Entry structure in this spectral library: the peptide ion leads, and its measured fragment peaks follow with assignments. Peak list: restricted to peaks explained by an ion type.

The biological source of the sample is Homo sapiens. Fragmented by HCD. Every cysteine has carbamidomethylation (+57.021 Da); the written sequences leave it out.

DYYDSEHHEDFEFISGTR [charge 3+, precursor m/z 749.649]
110.072:59 <immonium H>
120.081:36 <immonium F>
136.076:408 <immonium Y>
175.119:31 <y1+>
251.104:999 <a2+>
279.098:254 <b2+>
333.188:60 <y3+>
420.221:321 <y4+>
533.309:186 <y5+>
646.232:87 <b10++>
656.954:59 <y16+++>
669.311:84 <y11++>
680.374:260 <y6+>
719.770:31 <b11++>
737.843:104 <y12++>
738.340:110 <y12++ iso1>
784.279:167 <b12++>
809.424:159 <y7+>
845.877:154 <y14++>
894.886:69 <y15-NH3++>
903.393:330 <y15++>
956.488:160 <y8+>
975.914:68 <y16-H2O++>
984.927:500 <y16++>
1071.518:126 <y9+>
1200.552:155 <y10+>
1337.622:163 <y11+>
Assignment confidence: very high, 99%